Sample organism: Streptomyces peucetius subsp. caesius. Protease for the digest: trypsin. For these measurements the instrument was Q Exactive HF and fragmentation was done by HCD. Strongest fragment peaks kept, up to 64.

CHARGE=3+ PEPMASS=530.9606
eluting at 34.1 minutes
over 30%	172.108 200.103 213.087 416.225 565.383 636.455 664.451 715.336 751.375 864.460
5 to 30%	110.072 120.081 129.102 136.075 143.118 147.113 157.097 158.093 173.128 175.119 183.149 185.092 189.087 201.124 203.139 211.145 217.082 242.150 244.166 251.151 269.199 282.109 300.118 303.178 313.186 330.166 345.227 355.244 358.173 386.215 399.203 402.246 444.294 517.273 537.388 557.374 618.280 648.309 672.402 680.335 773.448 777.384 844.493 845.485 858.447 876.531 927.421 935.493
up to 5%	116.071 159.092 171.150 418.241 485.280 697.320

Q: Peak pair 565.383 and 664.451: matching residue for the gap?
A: The residue matching the gap of 99.068 is valine (V), residue mass 99.068.

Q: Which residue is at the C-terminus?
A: Arginine, i.e. R.

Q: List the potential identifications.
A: VVRPLVPDPSDPSGR
Probability correct: 99%
Close rivals: nothing close

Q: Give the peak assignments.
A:
mz,ion
175.119,y1
416.225,y4
618.280,y6
715.336,y7
358.173,y7²⁺
927.421,y9
355.244,b3
565.383,b5
664.451,b6
876.531,b8
158.093,y1-NH3
399.203,y4-NH3
200.103,y4-NH3²⁺
697.320,y7-H2O
171.150,a2
537.388,a5
636.455,a6
282.109,int(DPS-H2O)
300.118,int(DPS)

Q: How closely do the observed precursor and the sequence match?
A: Theoretical m/z = 530.9581, thus error = +4.7 ppm.